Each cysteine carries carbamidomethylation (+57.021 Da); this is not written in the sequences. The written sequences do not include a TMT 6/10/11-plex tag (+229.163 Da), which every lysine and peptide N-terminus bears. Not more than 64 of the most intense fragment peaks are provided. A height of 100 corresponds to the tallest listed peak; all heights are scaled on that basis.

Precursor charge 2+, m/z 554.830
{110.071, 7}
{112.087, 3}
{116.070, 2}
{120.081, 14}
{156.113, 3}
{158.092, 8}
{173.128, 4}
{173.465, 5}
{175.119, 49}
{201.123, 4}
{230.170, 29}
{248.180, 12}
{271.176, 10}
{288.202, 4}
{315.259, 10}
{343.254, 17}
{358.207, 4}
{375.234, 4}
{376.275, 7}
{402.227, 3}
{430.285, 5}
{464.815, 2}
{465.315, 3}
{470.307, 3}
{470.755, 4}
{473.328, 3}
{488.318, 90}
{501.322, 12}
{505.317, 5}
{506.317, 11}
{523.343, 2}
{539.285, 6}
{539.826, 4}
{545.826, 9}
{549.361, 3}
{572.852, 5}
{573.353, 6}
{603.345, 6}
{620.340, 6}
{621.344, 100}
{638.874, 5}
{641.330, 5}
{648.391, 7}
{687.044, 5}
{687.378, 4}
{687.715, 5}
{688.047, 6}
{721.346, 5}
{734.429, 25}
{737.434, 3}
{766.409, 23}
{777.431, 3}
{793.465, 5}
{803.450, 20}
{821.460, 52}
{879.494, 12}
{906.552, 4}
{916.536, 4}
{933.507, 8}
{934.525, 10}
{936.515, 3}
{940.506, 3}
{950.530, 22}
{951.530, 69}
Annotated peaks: y1 175.119 | y2 288.202 | y3 375.234 | y4 488.318 | y5 603.345 | y6 766.409 | b1 343.254 | b2 506.317 | b3 621.344 | b4 734.429 | b5 821.460 | y1-NH3 158.092 | y2-NH3 271.176 | y3-NH3 358.207 | y4-H2O 470.307 | b5-H2O 803.450 | b6-H2O 916.536 | a1 315.259 | a5 793.465 | precursor-H2O 2+ 545.826 | internal LS-CO 173.128 | internal LS 201.123 | immonium R-NH3 112.087 | tag ion 230.170
Match: LYDLSIR
How sure: high, 99%
Other possibilities: none close
Chemical formula: C48[13C]4H86N11[15N]O14
Calculated monoisotopic mass: 1107.6491 Da
Backbone bonds with an ion: 6 of 6
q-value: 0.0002
Organism: Chaetomium thermophilum
Observed mass: 1107.645 Da
Residues the ladder does not order: none

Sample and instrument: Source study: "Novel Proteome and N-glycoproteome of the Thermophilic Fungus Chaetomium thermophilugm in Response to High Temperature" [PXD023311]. The material is from Thermochaetoides thermophila. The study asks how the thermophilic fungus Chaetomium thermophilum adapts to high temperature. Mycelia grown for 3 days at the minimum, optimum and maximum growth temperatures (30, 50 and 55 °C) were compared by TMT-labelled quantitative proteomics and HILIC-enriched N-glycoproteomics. Experimental condition: strain: CGMCC 3.17990; material: mycelium; medium: CCM medium; time: 3 days growth; temperature: 30, 50 and 55 °C mixed in one TMT set; fraction: 15. The digesting enzyme was trypsin. Instrument: Q Exactive Plus, HCD.